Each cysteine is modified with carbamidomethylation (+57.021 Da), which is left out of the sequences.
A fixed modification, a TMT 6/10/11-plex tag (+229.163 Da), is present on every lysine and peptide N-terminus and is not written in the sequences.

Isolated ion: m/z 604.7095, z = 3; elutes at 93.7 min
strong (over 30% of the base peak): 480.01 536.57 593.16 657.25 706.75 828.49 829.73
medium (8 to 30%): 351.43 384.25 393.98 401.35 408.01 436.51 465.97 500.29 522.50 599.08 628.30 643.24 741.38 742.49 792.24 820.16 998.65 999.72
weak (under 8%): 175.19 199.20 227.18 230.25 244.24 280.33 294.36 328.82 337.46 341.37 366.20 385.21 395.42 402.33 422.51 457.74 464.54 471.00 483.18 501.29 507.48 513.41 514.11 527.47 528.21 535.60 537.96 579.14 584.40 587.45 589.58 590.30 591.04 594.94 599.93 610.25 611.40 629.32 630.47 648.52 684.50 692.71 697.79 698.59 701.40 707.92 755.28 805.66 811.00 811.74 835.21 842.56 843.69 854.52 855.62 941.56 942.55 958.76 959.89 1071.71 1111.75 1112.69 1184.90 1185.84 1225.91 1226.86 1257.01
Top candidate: KNLGSILQVPER
Confidence: 99%
Monoisotopic mass: 1811.1035 Da; Share of listed intensity explained: 54%; Backbone bonds with an ion: 10 of 11; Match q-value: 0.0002; Protein match: DNA helicase (PAPYR_5678, A0ABQ8ULA4); Protein positions: 1034-1045
Identified fragments: 175.19 = y1 | 294.36 = b1^2+ | 351.43 = b2^2+ | 384.25 = y3-NH3 | 385.21 = y3-NH3 iso1 | 401.35 = y3 | 402.33 = y3 iso1 | 408.01 = b3^2+ | 436.51 = b4^2+ | 480.01 = b5^2+ | 500.29 = y4 | 501.29 = y4 iso1 | 527.47 = b6-H2O^2+ | 536.57 = b6^2+ | 587.45 = b1 | 593.16 = b7^2+ | 599.08 = precursor-H2O^3+ | 611.40 = y5-NH3 | 628.30 = y5 | 629.32 = y5 iso1 | 657.25 = b8^2+ | 684.50 = b2-NH3 | 706.75 = b9^2+ | 741.38 = y6 | 742.49 = y6 iso1 | 958.76 = b5 | 959.89 = b5 iso1 | 998.65 = y9

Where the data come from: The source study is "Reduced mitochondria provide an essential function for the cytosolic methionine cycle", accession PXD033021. This sample is of Paratrimastix pyriformis origin. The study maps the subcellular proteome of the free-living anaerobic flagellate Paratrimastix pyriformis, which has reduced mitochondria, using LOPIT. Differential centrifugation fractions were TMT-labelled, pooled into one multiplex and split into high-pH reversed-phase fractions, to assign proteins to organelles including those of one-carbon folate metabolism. Sample details: material: cells; tmt channels: differential centrifugation subcellular fractions (LOPIT). Digestion was done with trypsin. Spectra were acquired by CID fragmentation; the instrument was Orbitrap Fusion. Fragments were measured at unit resolution, so match them within 0.5 m/z.